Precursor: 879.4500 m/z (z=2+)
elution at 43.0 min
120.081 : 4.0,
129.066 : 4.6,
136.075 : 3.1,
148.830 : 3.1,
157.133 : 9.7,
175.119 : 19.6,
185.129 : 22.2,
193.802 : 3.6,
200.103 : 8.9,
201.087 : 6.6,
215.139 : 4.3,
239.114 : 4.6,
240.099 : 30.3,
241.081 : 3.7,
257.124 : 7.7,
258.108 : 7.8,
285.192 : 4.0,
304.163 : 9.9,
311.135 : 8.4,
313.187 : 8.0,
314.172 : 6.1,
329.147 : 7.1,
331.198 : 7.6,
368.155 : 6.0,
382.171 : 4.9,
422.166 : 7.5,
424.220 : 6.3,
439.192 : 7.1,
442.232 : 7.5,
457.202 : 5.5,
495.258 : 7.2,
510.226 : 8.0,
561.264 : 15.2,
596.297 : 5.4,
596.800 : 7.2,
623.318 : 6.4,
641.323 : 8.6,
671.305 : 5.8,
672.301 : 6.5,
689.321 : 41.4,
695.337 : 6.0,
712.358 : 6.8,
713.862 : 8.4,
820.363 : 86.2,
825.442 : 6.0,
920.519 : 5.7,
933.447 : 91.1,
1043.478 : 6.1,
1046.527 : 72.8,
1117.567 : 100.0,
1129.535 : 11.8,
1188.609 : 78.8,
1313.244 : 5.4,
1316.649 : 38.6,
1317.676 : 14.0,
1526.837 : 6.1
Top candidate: LAQ[+0.9840]QQAALLMQQEER
Estimated probability: 60%
Alternatives: LAQQ[+0.9840]QAALLMQQEER (40%)
The doubt is over which residue is modified.
Protein's organism: Homo sapiens
Neutral mass: 1756.885 Da
Peak labels, taking the likeliest candidate: 175.119 y1 | 304.163 y2 | 561.264 y4 | 689.321 y5 | 820.363 y6 | 933.447 y7 | 1046.527 y8 | 1117.567 y9 | 1188.609 y10 | 1316.649 y11 | 185.129 b2 | 314.172 b3 | 442.232 b4 | 641.323 b6 | 712.358 b7 | 825.442 b8 | 671.305 y5-18 | 672.301 y5-17 | 713.862 y12-18(2+) | 424.220 b4-18 | 623.318 b6-18 | 695.337 b7-17 | 920.519 b9-18 | 157.133 a2 | 200.103 int. QA | 201.087 int. AQ[+0.9840] | 257.124 int. QQ | 258.108 int. Q[+0.9840]Q | 329.147 int. AQ[+0.9840]Q | 457.202 int. AQ[+0.9840]QQ

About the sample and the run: Source organism: Homo sapiens. For digestion, trypsin was used. Precursors were fragmented using HCD.